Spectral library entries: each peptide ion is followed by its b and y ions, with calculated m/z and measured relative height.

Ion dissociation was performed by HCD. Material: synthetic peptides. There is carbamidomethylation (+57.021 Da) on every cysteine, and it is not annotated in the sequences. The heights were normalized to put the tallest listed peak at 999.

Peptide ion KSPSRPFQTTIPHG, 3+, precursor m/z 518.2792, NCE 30
213.098		110 y_2
216.134		120 b_2
310.151		609 y_3
423.235		20 y_4
464.754		10 b_8^2
515.277		20 b_9^2
524.283		10 y_5
565.801		80 b_10^2
620.825		40 y_11^2
622.343		170 b_11^2
625.330		20 y_6
669.352		999 y_12^2
670.870		30 b_12^2
712.868		519 y_13^2
997.510		10 y_9
1029.548		100 b_9

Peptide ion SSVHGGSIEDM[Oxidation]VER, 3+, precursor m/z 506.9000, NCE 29
175.071		40 b_2
175.119		350 y_1
275.636		70 y_4^2
304.162		589 y_2
306.640		20 b_7^2
333.150		150 y_5^2
397.671		20 y_6^2
403.230		739 y_3
411.199		250 b_4
468.220		40 b_5
485.217		140 b_10^2
525.242		150 b_6
550.265		380 y_4
612.274		999 b_7
623.280		30 y_11^2
665.292		969 y_5
725.358		440 b_8
794.335		500 y_6
854.400		220 b_9
969.427		190 b_10
1116.463		40 b_11

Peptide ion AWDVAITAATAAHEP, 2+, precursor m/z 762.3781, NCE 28
116.071		140 y_1
258.124		430 b_2
373.151		999 b_3
382.172		220 y_3
453.209		120 y_4
472.219		270 b_4
524.246		100 y_5
543.256		440 b_5
625.294		200 y_6
656.340		220 b_6
696.331		260 y_7
757.388		80 b_7
767.368		350 y_8
828.425		50 b_8
868.416		769 y_9
981.500		529 y_10
1052.537		619 y_11
1151.605		210 y_12
1266.632		160 y_13

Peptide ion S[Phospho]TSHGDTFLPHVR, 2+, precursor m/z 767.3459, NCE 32
175.119		290 y_1
274.187		70 y_2
411.246		50 y_3
493.144		60 b_4
508.299		999 y_4
521.277		50 y_9^2
550.166		30 b_5
589.807		889 y_10^2
621.383		230 y_5
633.323		170 y_11^2
665.193		30 b_6
683.847		90 y_12^2
768.452		200 y_6
869.499		370 y_7
984.526		290 y_8
1026.393		50 b_9
1041.548		969 y_9
1178.607		110 y_10

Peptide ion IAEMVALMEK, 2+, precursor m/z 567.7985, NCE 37
147.113		250 y_1
185.128		999 b_2
276.155		310 y_2
296.162		20 y_5^2
314.171		340 b_3
407.196		619 y_3
445.212		160 b_4
520.280		420 y_4
544.280		170 b_5
591.317		629 y_5
615.317		120 b_6
690.385		380 y_6
821.426		250 y_7
950.469		260 y_8
1021.506		280 y_9

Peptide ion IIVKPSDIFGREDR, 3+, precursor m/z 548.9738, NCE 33
175.119		150 y_1
227.175		230 b_2
290.146		70 y_2
326.244		20 b_3
446.735		170 y_7^2
504.249		20 y_8^2
547.765		30 y_9^2
596.291		999 y_10^2
660.339		310 y_11^2
709.873		659 y_12^2
753.451		10 b_7
766.415		70 y_13^2
892.464		10 y_7

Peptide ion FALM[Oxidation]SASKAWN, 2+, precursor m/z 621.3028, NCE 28
133.061		999 y_1
219.113		609 b_2
319.140		200 y_2
332.197		320 b_3
390.177		20 y_3
426.718		30 b_8^2
455.708		220 y_8^2
462.236		80 b_9^2
479.232		200 b_4
512.250		759 y_9^2
518.272		80 y_4
547.769		70 y_10^2
566.264		30 b_5
605.304		230 y_5
637.301		50 b_6
676.341		180 y_6
724.333		20 b_7
763.373		549 y_7
852.428		50 b_8
910.409		380 y_8
923.466		280 b_9
1023.493		110 y_9
1094.530		40 y_10

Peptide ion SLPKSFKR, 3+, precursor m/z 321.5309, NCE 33
175.119		460 y_1
201.123		40 b_2
269.161		30 y_4^2
303.214		60 y_2
333.208		80 y_5^2
381.735		160 y_6^2
450.282		100 y_3
537.314		999 y_4
665.409		519 y_5

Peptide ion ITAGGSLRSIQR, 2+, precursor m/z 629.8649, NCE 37
175.119		999 y_1
215.139		290 b_2
303.178		110 y_2
386.743		60 y_6^2
416.262		50 y_3
487.281		80 y_9^2
503.294		190 y_4
522.799		200 y_10^2
573.323		350 y_11^2
756.436		80 b_8
843.468		100 b_9
973.554		90 y_9
1044.591		80 y_10
1084.611		280 b_11

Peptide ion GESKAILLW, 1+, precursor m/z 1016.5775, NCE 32
187.071		110 b_2
402.198		140 b_4
473.235		729 b_5
586.320		999 b_6
699.404		709 b_7
812.488		410 b_8